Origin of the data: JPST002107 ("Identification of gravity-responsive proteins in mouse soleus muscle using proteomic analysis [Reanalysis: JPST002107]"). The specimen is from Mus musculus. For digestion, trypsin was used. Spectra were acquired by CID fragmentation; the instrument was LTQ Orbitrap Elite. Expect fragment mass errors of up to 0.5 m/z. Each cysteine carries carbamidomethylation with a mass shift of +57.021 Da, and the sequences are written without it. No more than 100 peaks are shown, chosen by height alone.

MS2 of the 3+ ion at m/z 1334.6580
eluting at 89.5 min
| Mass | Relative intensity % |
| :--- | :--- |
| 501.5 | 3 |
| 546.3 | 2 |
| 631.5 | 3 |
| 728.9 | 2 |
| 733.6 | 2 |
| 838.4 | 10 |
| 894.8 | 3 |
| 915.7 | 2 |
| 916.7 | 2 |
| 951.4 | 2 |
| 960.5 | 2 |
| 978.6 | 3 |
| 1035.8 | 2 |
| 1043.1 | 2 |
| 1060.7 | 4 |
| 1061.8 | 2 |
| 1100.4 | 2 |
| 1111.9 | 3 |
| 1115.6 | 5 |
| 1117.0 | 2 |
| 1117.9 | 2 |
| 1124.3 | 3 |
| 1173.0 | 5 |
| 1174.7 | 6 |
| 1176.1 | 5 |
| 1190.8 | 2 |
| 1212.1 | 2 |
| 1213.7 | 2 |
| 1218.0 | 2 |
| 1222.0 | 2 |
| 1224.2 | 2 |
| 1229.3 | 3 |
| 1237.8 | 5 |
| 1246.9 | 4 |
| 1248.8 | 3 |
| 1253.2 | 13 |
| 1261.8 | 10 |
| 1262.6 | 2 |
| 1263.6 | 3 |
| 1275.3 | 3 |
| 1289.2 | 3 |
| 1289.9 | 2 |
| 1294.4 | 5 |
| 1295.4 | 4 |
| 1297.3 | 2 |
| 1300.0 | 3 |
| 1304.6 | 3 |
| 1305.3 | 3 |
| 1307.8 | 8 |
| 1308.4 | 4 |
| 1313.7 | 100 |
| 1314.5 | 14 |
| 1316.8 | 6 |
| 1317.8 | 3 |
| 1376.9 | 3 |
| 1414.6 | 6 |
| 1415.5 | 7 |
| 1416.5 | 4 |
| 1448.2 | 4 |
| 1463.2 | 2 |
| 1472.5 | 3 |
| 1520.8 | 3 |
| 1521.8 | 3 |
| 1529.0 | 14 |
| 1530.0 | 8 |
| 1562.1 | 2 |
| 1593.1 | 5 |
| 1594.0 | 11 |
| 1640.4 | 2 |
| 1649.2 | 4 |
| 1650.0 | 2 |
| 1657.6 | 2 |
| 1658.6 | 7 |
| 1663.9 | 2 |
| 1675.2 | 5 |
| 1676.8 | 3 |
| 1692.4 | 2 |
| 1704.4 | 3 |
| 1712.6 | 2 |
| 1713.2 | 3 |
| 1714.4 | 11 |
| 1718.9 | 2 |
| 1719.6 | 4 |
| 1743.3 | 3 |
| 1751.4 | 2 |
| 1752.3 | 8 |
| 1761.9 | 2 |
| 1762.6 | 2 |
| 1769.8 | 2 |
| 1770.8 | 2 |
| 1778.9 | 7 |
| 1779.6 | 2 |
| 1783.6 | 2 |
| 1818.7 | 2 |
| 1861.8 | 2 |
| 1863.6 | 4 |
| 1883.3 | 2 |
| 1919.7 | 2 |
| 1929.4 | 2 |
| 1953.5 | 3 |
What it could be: {"M[+15.9949]VSLLQEKNDLQLQ[+0.9840]VQAEQDNLADAEERCDQLIK": 0.25, "M[+15.9949]VSLLQEKNDLQ[+0.9840]LQVQAEQDNLADAEERCDQLIK": 0.20, "M[+15.9949]VSLLQEKNDLQLQVQ[+0.9840]AEQDNLADAEERCDQLIK": 0.10, "M[+15.9949]VSLLQEKNDLQLQVQAEQDN[+0.9840]LADAEERCDQLIK": 0.10}
Observed mass: 4000.952 Da
Annotated peaks, taking the likeliest candidate:
- y4, 501.5
- y14++, 838.4
- b17++, 978.6
- b10, 1174.7
- y21++, 1237.8
- y10, 1261.8
- y10 isotope, 1262.6
- y22++, 1294.4
- b23++, 1313.7
- y11, 1376.9
- y25++, 1472.5
- b13, 1529.0
- b13 isotope, 1530.0
- b30++, 1751.4